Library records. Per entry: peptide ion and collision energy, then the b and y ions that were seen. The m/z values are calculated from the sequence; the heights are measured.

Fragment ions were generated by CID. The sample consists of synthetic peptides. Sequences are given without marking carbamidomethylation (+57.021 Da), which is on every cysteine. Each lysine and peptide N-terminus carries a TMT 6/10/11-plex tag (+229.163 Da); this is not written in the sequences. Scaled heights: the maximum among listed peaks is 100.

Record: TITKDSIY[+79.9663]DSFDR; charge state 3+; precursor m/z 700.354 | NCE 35
290.146 2 y2
331.218 5 b1
437.214 2 y3
444.302 6 b2
451.807 10 b4^2
509.321 100 b5^2
524.246 62 y4
545.350 4 b3
552.837 11 b6^2
609.379 13 b7^2
639.273 2 y5
730.894 8 b8^2
777.856 2 y10^2
788.407 49 b9^2
828.379 5 y11^2
831.923 4 b10^2
882.303 6 y6
884.921 10 y12^2
905.457 15 b11^2
962.971 70 b12^2
995.387 2 y7
1017.634 3 b5
1082.419 35 y8
1197.446 2 y9

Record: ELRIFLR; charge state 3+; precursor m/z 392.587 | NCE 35
175.119 6 y1
288.203 3 y2
314.703 9 b3^2
359.213 36 b1
371.245 2 b4^2
409.274 100 y6^2
435.271 10 y3
444.779 7 b5^2
472.297 4 b2
501.321 15 b6^2
548.355 10 y4

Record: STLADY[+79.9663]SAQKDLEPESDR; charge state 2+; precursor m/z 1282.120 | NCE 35
377.178 10 y3
418.250 5 b2
531.334 17 b3
602.371 14 b4
603.273 100 y5
659.346 1 y9^2
717.398 97 b5
732.316 14 y6
802.410 3 y12^2
845.400 97 y7
859.924 10 b11^2
916.466 5 b12^2
923.925 9 y13^2
960.428 16 y8
980.987 17 b13^2
1016.957 12 y15^2
1029.513 6 b14^2
1047.460 5 b7
1073.499 8 y16^2
1094.035 10 b15^2
1118.497 12 b8
1124.023 7 y17^2
1137.551 12 b16^2
1195.064 47 b17^2
1246.555 30 b9
1317.685 17 y9
1445.743 3 y10
1516.781 8 y11
1603.813 19 y12
1718.840 58 b11
1831.924 11 b12
1846.842 35 y13
1960.967 35 b13
1961.869 57 y14

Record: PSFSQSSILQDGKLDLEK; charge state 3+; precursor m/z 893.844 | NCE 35
376.276 21 y1
414.255 5 b2
505.318 5 y2
561.323 6 b3
602.389 6 y6^2
618.402 34 y3
630.900 100 y7^2
648.355 3 b4
688.414 3 y8^2
733.429 8 y4
752.443 3 y9^2
776.414 5 b5
808.985 8 y10^2
846.513 6 y5
863.446 10 b6
865.527 13 y11^2
909.043 3 y12^2
917.509 13 b13^2
950.478 3 b7
952.559 2 y13^2
974.051 13 b14^2
1016.588 5 y14^2
1031.565 69 b15^2
1060.104 8 y15^2
1063.562 8 b8
1088.107 6 b16^2
1133.638 5 y16^2
1152.628 11 b17^2
1176.646 8 b9
1177.154 6 y17^2
1203.771 2 y6
1260.793 16 y7
1304.705 3 b10
1375.820 3 y8
1419.732 42 b11

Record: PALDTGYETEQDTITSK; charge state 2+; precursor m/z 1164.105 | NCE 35
376.276 11 y1
398.260 16 b2
463.308 16 y2
511.344 16 b3
564.355 37 y3
626.371 100 b4
677.440 11 y4
727.419 15 b5
778.487 68 y5
784.440 14 b6
893.514 17 y6
947.504 25 b7
1000.997 1 y16^2
1021.573 24 y7
1076.546 38 b8
1177.594 8 b9
1251.663 31 y9
1306.636 24 b10
1380.706 16 y10
1434.695 12 b11
1543.769 9 y11
1549.722 55 b12
1600.790 23 y12
1650.770 10 b13
1701.838 62 y13
1763.854 13 b14
1816.865 16 y14
1864.901 5 b15
1929.949 6 y15
1951.933 3 b16

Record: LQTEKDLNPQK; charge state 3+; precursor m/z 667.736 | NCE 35
301.197 2 y3^2
343.254 6 b1
376.276 9 y1
471.313 2 b2
472.274 2 y6^2
504.334 3 y2
529.834 6 b5^2
572.361 1 b3
587.348 100 b6^2
601.387 50 y3
643.890 16 b7^2
650.903 6 y7^2
701.403 87 b4
715.430 15 y4
749.438 2 b9^2
765.948 8 y9^2
813.467 7 b10^2
828.514 26 y5
829.978 14 y10^2
943.541 3 y6
1058.661 1 b5
1173.688 2 b6
1286.772 1 b7
1400.815 2 b8

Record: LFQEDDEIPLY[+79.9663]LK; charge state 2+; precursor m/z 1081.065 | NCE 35
343.254 5 b1
376.276 47 y1
489.360 11 y2
490.323 11 b2
592.830 5 y7^2
618.381 9 b3
707.857 3 y9^2
732.389 10 y3
747.424 10 b4
772.378 3 y10^2
836.408 7 y11^2
862.451 35 b5
942.526 100 y5
977.478 74 b6
1055.610 42 y6
1106.520 29 b7
1219.604 73 b8
1299.680 20 y8
1316.657 4 b9
1414.707 10 y9
1429.741 7 b10
1543.749 3 y10
1671.808 2 y11
1672.771 6 b11
1785.855 5 b12
1818.876 5 y12

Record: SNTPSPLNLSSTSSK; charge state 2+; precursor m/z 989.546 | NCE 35
317.202 5 b1
376.276 10 y1
431.245 20 b2
463.308 11 y2
532.293 43 b3
550.340 17 y3
629.346 1 b4
631.861 3 y10^2
651.387 15 y4
716.378 32 b5
723.904 4 y12^2
738.419 27 y5
774.428 1 y13^2
813.430 1 b6
825.452 55 y6
926.514 19 b7
938.536 27 y7
1040.557 28 b8
1052.578 32 y8
1153.641 27 b9
1165.663 4 y9
1240.673 15 b10
1262.715 65 y10
1327.706 7 b11
1349.747 11 y11
1428.753 14 b12
1446.800 100 y12
1515.785 6 b13
1547.848 12 y13
1602.817 6 b14
1661.891 7 y14

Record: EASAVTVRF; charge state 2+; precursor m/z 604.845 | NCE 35
261.655 2 y4^2
322.187 4 y2
359.213 24 b1
421.256 8 y3
430.250 12 b2
517.282 12 b3
522.303 100 y4
588.319 30 b4
621.372 6 y5
687.387 49 b5
692.409 8 y6
779.441 19 y7
788.435 37 b6
850.478 41 y8
887.504 13 b7

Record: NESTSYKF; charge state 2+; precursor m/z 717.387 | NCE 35
344.213 21 b1
473.256 45 b2
523.344 23 y2
560.288 18 b3
634.848 100 b7^2
661.335 13 b4
686.407 23 y3
748.367 14 b5
773.440 26 y4
874.487 25 y5
911.431 14 b6
961.519 71 y6
1090.562 24 y7